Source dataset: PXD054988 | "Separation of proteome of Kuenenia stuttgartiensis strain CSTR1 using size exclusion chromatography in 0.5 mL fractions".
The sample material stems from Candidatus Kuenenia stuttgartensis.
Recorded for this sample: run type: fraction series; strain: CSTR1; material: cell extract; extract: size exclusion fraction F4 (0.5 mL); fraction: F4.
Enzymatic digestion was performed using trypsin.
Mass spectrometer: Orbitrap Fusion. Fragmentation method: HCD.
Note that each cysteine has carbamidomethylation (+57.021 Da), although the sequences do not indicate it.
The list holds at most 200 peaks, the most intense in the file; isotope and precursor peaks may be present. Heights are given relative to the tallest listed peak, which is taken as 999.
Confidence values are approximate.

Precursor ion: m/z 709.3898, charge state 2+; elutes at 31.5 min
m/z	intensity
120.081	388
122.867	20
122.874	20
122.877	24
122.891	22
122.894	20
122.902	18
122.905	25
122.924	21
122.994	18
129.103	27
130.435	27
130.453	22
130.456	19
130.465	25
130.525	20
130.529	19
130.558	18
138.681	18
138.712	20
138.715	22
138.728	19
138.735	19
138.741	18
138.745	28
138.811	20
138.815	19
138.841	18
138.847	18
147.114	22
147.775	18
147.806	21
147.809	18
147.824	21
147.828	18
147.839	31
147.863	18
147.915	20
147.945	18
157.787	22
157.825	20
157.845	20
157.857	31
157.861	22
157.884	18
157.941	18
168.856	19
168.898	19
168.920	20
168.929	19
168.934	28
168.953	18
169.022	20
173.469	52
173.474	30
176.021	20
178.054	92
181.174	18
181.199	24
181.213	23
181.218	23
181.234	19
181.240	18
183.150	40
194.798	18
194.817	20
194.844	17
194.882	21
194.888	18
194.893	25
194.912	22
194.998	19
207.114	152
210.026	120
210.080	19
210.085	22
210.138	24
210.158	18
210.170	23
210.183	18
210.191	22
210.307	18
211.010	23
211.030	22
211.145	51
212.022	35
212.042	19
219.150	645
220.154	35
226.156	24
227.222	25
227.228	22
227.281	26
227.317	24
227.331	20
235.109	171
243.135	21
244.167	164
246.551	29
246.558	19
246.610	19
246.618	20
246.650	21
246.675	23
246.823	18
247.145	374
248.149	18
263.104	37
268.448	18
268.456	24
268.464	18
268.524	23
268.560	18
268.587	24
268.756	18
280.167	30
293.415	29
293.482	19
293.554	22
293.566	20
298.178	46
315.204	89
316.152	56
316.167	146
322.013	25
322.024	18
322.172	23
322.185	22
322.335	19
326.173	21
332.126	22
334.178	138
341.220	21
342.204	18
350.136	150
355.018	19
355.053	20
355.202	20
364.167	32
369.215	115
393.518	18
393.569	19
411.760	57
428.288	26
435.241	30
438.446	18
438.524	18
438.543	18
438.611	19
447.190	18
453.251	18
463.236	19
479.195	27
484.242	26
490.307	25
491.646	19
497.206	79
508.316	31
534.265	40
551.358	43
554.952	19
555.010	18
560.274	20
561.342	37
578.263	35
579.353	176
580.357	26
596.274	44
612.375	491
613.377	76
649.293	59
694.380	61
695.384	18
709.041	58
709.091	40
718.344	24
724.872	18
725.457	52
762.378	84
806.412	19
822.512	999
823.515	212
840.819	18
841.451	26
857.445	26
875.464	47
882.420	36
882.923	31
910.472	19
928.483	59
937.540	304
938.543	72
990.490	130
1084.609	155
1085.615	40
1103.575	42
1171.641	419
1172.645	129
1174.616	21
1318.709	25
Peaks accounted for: y1 +K (147.114) | y2 +P (244.167) | y3 +A (315.204) | y4 +L (428.288) | y6 +PS (612.375) | y7 +L (725.457) | y8 +P (822.512) | y8 2+ (411.760) | y9 +D (937.540) | y10 +F (1084.609) | y11 +S (1171.641) | y12 +F (1318.709) | b2 +VF (247.145) | b3 +S (334.178) | b5 +FD (596.274) | b7 +PL (806.412) | b9 +PS (990.490) | b10 +L (1103.575) | b11 +A (1174.616) | y1-H2O (129.103) | y2-H2O (226.156) | y3-NH3 (298.178) | b3-H2O (316.167) | b4-H2O (463.236) | b5-H2O (578.263) | a2 (219.150) | PL-CO internal (183.150) | FS-CO internal (207.114) | PL internal (211.145) | FS internal (235.109) | FD internal (263.104) | DPL internal (326.173) | SFD-H2O internal (332.126) | SFD internal (350.136) | PSLA internal (369.215) | SFDP internal (447.190) | FSFD internal (497.206) | PLPSL internal (508.316) | PLPSLA internal (579.353) | Imm-F (120.081) | a2 M+1 (220.154) | b2 M+1 (248.149) | PLPSLA internal M+1 (580.357) | y6 M+1 (613.377) | y8 M+1 (823.515) | y9 M+1 (938.543) | y10 M+1 (1085.615) | y11 M+1 (1172.645)
Candidate sequences:
#1 VFSFDPLPSLAPK: almost certain, 99%
Mods: none | Chemical formula: C69H104N14O18 | Precursor mass error: -0.2 ppm | Intensity explained: 63% | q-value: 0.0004 | Stretches of unproven order: P8-S9